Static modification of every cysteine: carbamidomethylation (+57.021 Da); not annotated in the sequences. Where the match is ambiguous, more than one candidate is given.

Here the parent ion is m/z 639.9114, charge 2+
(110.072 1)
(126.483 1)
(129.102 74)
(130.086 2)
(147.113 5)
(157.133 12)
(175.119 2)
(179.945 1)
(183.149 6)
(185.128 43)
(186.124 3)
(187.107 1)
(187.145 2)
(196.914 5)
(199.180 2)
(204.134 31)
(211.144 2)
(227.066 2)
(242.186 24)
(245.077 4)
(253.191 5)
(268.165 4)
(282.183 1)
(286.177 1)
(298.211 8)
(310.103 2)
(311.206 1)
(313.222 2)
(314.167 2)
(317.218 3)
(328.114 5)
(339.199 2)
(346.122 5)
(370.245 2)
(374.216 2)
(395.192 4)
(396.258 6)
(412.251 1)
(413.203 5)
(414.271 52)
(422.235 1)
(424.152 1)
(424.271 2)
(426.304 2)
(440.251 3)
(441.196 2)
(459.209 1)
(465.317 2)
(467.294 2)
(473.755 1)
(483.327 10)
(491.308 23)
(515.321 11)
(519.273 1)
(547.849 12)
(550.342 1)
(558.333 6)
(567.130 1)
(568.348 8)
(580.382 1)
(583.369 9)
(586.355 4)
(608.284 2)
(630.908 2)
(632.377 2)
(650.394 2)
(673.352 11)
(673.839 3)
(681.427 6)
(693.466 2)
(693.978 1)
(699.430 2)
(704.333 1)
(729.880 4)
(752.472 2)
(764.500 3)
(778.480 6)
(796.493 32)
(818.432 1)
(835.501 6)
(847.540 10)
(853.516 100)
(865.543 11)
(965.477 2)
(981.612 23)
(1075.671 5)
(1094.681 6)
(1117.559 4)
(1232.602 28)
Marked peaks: [(147.113, "y(1)+"), (204.134, "y(2)+"), (317.218, "y(3)+"), (414.271, "y(4)+"), (515.321, "y(5)+"), (586.355, "y(6)+"), (796.493, "y(8)+"), (853.516, "y(9)+"), (981.612, "y(10)+"), (491.308, "y(10)++"), (547.849, "y(11)++"), (583.369, "y(12)++"), (185.128, "b(2)+"), (298.211, "b(3)+"), (426.304, "b(4)+"), (483.327, "b(5)+"), (580.382, "b(6)+"), (693.466, "b(7)+"), (764.500, "b(8)+"), (865.543, "b(9)+"), (129.102, "y(1)-H2O+"), (130.086, "y(1)-NH3+"), (186.124, "y(2)-H2O+"), (187.107, "y(2)-NH3+"), (396.258, "y(4)-H2O+"), (568.348, "y(6)-H2O+"), (681.427, "y(7)-H2O+"), (778.480, "y(8)-H2O+"), (835.501, "y(9)-H2O+"), (465.317, "b(5)-H2O+"), (282.183, "b(6)-NH3++"), (847.540, "b(9)-H2O+"), (424.271, "b(9)-H2O++"), (157.133, "a(2)+"), (630.908, "p-H2O++"), (183.149, "internal PL-CO"), (211.144, "internal PL"), (242.186, "internal LK"), (268.165, "internal GPL"), (286.177, "internal LAT"), (313.222, "internal ALK"), (339.199, "internal GPLA"), (370.245, "internal ALKG")]
Peptide: IALKGPLATPIGK (confident)
Elemental formula: C60H107N15O15
Matched intensity: 79%
Organism: Sordaria macrospora

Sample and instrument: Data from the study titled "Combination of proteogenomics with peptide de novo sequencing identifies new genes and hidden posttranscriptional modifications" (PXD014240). The sample was sourced from Sordaria macrospora. Digestion of the proteins employed trypsin.